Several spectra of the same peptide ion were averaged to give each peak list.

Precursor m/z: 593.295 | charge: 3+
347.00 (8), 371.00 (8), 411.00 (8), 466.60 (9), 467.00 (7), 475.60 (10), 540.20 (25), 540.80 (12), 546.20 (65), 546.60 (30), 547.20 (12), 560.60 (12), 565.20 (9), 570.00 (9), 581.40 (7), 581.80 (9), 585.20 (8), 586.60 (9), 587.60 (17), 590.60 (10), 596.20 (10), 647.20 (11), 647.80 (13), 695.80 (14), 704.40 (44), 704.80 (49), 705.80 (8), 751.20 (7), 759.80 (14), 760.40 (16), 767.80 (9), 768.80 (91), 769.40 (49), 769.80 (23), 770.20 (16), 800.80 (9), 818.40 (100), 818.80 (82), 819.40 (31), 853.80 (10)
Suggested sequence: AAVENLTEEQKNEFR 99%
Elemental formula: C75H120N22O28
Share of listed intensity explained: 45%
Peak identities: 565.20: y4, 475.60: y7++, 647.80: y10++, 704.80: y11++, 768.80: y12++, 818.40: y13++, 546.20: y13+++, 853.80: y14++, 371.00: b4, 581.40: b6-NH3, 540.20: y8++ or y13-H2O+++, 587.60: p-H2O+++

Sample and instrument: Derived from Danio rerio. The technique used to fragment the peptides was CID. The fragment scans are low resolution (about ±0.5 m/z).